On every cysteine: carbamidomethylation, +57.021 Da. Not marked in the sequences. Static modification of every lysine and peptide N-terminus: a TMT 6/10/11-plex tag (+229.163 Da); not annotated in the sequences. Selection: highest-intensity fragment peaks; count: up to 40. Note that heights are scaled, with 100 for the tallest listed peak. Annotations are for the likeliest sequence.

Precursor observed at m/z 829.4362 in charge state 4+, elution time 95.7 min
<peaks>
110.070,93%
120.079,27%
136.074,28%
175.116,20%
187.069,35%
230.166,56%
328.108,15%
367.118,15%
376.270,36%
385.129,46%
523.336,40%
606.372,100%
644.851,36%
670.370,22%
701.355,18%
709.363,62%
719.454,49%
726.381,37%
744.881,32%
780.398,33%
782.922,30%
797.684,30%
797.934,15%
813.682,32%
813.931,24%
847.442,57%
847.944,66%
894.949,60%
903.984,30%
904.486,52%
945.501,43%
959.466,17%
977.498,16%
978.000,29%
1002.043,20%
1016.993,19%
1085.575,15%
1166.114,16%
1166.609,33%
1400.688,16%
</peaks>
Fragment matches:
y1+: 376.27
y2+: 523.34
y3+: 670.37
b4+: 701.36
b7++: 644.85
b8++: 726.38
b9++: 782.92
b10++: 847.44
b11++: 903.98
b12++: 977.50
y3-CH4SO+: 606.37
y4-CH4SO+: 719.45
y7-CH4SO+: 1085.58
imm(H): 110.07
imm(F): 120.08
imm(Y): 136.07
cleaved tag: 230.17
b10++ isotope: 847.94
b11++ isotope: 904.49
b12++ isotope: 978.00
Peptide candidates:
* NVEEETKYIELM(+15.99)IVNDHLM(+15.99)FK: 99%
Monoisotopic mass: 3313.7547 Da | Error: -11.7 ppm | Cleavages seen: 10 of 20 | Species: Mus musculus | Precursor neutral mass: 3313.716 Da | Stretches of unproven order: N1-E4, E5-K7, I13-L18

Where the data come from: The biological source of the sample is Mus musculus. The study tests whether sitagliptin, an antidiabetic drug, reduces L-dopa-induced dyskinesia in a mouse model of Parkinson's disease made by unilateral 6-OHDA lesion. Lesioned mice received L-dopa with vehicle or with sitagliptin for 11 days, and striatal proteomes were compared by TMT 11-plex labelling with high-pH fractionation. Sample conditions: run type: fraction series; material: striatum; mixed conditions: vehicle + L-dopa and sitagliptin + L-dopa; fraction: fraction 01. Digest: trypsin. Acquisition details: instrument Orbitrap Exploris 240, fragmentation HCD.